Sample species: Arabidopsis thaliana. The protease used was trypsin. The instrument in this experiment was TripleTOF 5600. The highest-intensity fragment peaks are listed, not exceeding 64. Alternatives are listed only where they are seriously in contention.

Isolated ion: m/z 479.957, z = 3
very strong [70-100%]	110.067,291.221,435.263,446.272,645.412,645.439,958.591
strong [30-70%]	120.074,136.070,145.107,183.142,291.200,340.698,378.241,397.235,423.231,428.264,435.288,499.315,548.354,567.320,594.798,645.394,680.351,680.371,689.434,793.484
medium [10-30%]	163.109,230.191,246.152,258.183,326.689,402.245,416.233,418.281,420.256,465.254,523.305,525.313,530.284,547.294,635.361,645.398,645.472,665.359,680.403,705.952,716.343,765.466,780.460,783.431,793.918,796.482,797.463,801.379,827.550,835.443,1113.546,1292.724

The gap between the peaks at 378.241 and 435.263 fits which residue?
A residue mass of 57.021, that of glycine (G), matches the observed gap of 57.022.

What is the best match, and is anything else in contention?
(+144.10)-ISTPHIPLGSK(+144.10)
Conf.: confident
Other candidates: none

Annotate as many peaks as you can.
b5^2 340.70, y2 378.24, b6^2 397.24, a3 418.28, b3-18 428.26, y3 435.26, b3 446.27, b4-18 525.31, y4 548.35, y5 645.41, b5 680.37, b6 793.48

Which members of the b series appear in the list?
b3, b5 and b6.